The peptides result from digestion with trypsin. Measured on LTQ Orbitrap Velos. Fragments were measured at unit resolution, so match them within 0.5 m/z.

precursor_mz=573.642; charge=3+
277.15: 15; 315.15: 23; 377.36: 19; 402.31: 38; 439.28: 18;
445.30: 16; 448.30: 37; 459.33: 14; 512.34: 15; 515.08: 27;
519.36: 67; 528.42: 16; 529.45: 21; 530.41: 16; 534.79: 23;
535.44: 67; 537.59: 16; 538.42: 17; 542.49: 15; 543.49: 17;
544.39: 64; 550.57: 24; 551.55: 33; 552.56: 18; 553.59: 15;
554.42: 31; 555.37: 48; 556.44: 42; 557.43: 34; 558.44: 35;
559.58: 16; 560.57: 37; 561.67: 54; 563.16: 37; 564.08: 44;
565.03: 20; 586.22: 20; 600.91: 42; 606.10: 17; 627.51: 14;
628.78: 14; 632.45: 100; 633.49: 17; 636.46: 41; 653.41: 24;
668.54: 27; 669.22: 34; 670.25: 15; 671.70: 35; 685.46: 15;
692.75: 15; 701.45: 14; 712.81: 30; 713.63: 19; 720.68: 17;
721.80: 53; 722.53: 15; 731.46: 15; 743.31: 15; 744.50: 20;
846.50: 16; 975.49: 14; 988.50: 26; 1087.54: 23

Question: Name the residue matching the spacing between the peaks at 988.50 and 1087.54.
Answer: The spacing comes out at 99.04. That corresponds to valine (V), residue mass 99.07.

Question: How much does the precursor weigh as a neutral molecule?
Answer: M = (m/z − 1.00728) × 3 = 1717.904 Da.

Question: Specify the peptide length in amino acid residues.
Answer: Its length is 16 residues.

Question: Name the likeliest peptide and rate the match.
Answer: YLSVIPAEDVIAATEK, secure, 99%

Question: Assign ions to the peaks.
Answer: {"b2+": 277.15, "y3+": 377.36, "b4-H2O+": 445.30, "y4+": 448.30, "y5+": 519.36, "b10-H2O++": 535.44, "b10++": 544.39, "b11++": 600.91, "b12-H2O++": 627.51, "y12++": 628.78, "y6+": 632.45, "y6+ M+1": 633.49, "b12++": 636.46, "b13++": 671.70, "y14++": 721.80, "y7+": 731.46, "b7+": 744.50, "y8+": 846.50, "y9+": 975.49, "b9+": 988.50, "b10+": 1087.54}